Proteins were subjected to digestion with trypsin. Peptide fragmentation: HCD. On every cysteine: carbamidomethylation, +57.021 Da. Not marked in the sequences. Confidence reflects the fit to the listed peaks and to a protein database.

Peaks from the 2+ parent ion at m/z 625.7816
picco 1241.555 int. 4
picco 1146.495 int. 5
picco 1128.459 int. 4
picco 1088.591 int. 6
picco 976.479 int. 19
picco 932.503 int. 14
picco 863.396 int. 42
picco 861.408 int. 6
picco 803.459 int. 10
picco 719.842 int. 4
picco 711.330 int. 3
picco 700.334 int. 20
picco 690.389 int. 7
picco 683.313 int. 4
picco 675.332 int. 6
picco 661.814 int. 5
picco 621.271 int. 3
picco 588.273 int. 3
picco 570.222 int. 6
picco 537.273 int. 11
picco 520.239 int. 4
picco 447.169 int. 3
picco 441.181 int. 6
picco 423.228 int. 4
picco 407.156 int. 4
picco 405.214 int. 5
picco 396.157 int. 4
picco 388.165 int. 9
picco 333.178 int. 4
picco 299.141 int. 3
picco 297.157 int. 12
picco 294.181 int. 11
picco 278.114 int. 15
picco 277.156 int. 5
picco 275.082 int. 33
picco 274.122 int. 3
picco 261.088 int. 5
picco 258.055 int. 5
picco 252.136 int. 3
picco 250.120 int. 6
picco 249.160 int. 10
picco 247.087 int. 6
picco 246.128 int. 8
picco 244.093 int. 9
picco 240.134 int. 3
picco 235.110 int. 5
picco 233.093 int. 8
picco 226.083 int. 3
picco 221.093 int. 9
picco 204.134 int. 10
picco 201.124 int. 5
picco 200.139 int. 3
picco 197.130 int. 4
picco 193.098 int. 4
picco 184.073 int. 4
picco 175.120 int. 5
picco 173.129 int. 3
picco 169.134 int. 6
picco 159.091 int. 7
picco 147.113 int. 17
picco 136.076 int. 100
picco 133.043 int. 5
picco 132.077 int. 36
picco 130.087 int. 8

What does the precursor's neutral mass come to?
A neutral mass of 1249.549 Da follows from (m/z − 1.00728) × 2.

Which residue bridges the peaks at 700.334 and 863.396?
They sit 163.062 apart, and that matches tyrosine (Y) (residue mass 163.063).

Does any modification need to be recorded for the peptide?
No modifications to list.

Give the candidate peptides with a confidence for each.
NCIYYNEFK
How sure: almost certain

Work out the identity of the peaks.
130.09 -> y1-NH3, 133.04 -> immonium C(cam), 136.08 -> immonium Y, 147.11 -> y1, 226.08 -> internal NE-H2O, 244.09 -> internal NE, 246.13 -> internal CI-CO, 247.09 -> a2, 250.12 -> internal YN-CO, 258.06 -> b2-NH3, 274.12 -> internal CI, 275.08 -> b2, 277.16 -> y2-NH3, 278.11 -> internal YN, 294.18 -> y2, 388.17 -> b3, 405.21 -> y3-H2O, 407.16 -> internal YNE, 423.23 -> y3, 441.18 -> internal YYN, 520.24 -> y4-NH3, 537.27 -> y4, 570.22 -> internal YYNE, 700.33 -> y5, 863.40 -> y6, 976.48 -> y7